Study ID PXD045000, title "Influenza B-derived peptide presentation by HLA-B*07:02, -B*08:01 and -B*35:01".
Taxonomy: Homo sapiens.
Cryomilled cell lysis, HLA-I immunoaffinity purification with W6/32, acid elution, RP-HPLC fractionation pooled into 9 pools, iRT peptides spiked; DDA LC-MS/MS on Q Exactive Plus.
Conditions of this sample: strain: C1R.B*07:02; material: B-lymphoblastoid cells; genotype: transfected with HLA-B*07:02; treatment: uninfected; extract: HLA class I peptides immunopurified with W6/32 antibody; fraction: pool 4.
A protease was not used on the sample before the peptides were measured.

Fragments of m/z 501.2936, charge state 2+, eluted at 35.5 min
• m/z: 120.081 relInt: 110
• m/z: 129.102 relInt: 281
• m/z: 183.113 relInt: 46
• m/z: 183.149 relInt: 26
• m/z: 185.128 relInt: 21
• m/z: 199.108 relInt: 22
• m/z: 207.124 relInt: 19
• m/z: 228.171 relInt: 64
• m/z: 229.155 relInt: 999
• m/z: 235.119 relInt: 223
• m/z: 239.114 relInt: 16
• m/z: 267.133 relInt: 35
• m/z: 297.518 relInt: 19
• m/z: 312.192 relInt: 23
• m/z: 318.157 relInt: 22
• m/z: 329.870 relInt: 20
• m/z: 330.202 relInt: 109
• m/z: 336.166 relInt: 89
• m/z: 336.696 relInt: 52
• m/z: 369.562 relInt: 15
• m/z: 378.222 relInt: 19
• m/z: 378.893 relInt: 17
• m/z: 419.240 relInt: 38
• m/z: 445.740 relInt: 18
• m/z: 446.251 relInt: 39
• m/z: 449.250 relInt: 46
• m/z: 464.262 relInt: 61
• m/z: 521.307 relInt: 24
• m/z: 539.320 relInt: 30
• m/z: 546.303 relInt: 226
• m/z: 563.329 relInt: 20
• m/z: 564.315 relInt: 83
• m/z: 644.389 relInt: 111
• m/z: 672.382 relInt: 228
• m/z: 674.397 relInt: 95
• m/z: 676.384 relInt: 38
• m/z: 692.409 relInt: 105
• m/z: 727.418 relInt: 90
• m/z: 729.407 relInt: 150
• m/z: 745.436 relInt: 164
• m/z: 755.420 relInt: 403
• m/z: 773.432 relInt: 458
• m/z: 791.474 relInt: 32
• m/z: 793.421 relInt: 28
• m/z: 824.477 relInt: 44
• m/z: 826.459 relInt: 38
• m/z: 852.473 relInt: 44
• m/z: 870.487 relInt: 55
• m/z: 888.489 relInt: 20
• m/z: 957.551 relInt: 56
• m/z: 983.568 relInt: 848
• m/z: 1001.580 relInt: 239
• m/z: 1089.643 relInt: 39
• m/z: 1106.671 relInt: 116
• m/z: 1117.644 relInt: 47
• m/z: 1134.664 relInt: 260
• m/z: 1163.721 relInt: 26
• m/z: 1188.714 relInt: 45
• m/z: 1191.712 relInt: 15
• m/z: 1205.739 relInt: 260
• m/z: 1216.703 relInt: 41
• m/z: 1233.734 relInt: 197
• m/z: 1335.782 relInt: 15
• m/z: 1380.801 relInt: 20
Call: (-17.03)-QVVKPHTPL [firm, 99%]
Formula: C47H76N12O12 | Calculated monoisotopic mass: 1000.5706 Da | Bond coverage: 6 of 8 | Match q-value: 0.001 | Source protein: Alpha-ketoglutarate dehydrogenase component 4 (KGD4, P82909) | Neutral mass: 1000.573 Da | Residues the ladder does not order: Q1-V2, P5-H6
Peaks accounted for:
mz,ion
183.113,a2
199.108,int(TP)
207.124,int(PH-CO)
228.171,int(VK)
229.155,y2
235.119,int(PH)
239.114,int(HT)
312.192,y3-H2O
318.157,int(PHT-H2O)
330.202,y3
336.166,int(PHT)
336.696,b6++
449.250,y4-H2O
464.262,int(KPHT)
546.303,y5-H2O
564.315,y5
644.389,a6
672.382,b6
674.397,y6-H2O
692.409,y6
745.436,a7
755.420,b7-H2O
773.432,b7
791.474,y7
852.473,b8-H2O
870.487,b8
1001.580,parent